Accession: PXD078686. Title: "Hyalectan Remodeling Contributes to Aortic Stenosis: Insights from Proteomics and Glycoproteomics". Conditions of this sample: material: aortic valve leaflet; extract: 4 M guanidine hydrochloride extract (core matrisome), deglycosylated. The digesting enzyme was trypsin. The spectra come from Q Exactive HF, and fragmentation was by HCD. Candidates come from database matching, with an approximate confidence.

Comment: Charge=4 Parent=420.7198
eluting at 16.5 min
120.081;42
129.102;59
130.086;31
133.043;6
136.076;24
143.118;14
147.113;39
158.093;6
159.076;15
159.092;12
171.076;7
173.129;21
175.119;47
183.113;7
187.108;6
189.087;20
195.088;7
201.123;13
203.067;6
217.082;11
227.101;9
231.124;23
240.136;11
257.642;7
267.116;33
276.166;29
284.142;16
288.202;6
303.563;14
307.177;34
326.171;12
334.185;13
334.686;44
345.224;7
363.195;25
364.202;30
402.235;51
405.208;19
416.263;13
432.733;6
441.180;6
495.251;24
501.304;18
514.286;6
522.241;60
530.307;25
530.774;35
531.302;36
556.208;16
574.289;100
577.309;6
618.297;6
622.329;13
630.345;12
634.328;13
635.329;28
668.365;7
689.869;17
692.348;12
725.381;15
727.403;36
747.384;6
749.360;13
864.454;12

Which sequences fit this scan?
VSDGSLEKHPEVPSAK
Reliability: 99%
Other possibilities: none found

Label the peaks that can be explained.
129.10 is y1-H2O, 130.09 is y1-NH3, 147.11 is y1, 187.11 is b2, 201.12 is y2-NH3, 326.17 is int. PEV, 364.20 is y7++, 402.24 is y4, 432.73 is y8++, 501.30 is y5, 630.35 is y6, 689.87 is y13++, 727.40 is y7, 747.38 is y14++, 864.45 is y8

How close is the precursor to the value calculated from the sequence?
Against the calculated m/z of 420.7204, the error is -1.5 ppm.

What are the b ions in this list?
b2.